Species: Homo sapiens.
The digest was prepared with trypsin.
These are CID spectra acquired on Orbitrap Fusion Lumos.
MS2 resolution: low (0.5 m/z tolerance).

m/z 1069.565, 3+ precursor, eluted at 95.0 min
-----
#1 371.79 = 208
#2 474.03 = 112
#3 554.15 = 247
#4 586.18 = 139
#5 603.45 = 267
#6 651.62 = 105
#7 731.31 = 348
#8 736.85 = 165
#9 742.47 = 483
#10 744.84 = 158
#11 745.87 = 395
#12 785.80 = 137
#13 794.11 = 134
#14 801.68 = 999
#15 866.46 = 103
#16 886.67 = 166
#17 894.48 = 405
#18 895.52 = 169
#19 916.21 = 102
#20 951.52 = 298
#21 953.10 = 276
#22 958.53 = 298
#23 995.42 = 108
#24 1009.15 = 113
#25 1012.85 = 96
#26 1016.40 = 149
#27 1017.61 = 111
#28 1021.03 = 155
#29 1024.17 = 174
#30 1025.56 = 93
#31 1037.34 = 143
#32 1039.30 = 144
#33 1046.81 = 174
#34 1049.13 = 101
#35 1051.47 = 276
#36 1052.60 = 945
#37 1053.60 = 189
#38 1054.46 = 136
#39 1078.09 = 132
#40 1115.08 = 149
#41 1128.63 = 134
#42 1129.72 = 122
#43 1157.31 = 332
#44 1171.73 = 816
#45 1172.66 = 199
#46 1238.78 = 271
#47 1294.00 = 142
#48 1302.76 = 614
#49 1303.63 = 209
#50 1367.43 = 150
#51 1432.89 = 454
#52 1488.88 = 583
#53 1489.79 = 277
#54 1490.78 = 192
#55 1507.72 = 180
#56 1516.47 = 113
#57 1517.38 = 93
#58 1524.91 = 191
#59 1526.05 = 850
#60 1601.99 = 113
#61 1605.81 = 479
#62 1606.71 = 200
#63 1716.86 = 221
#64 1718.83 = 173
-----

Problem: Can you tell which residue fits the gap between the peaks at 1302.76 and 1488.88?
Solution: The gap amounts to 186.12; the matching residue is tryptophan (W) at residue mass 186.08.

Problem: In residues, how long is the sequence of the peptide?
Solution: Peptide length = 24 residues.

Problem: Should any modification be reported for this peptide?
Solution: Yes, the peptide carries a TMT 6/10/11-plex tag on the N-terminus and a TMT 6/10/11-plex tag on K23.

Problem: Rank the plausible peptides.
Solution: (+229.16)-LMEQYGTPNNIDIWMGGVSEPLK(+229.16)R
Certainty: 0.99
Next best: none found

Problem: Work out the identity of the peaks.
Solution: 801.68 -> y12²⁺; 1052.60 -> b7; 1171.73 -> y9; 1302.76 -> y10; 1488.88 -> y11; 742.47 -> y4; 1605.81 -> b12; 1432.89 -> y23²⁺; 894.48 -> b5; 745.87 -> b11²⁺; 731.31 -> b4; 1157.31 -> y19²⁺; 958.53 -> y6; 951.52 -> b6; 1489.79 -> y11 M+1; 953.10 -> b14²⁺; 1238.78 -> y20²⁺; 603.45 -> b3; 1716.86 -> y13; 1303.63 -> y10 M+1; 371.79 -> y4²⁺; 1606.71 -> b12 M+1; 1172.66 -> y9 M+1; 1053.60 -> b7 M+1; 1718.83 -> b13; 895.52 -> b5 M+1; 1367.43 -> y22²⁺; 1128.63 -> y18²⁺; 1078.09 -> y17²⁺; 1601.99 -> y12; 866.46 -> a5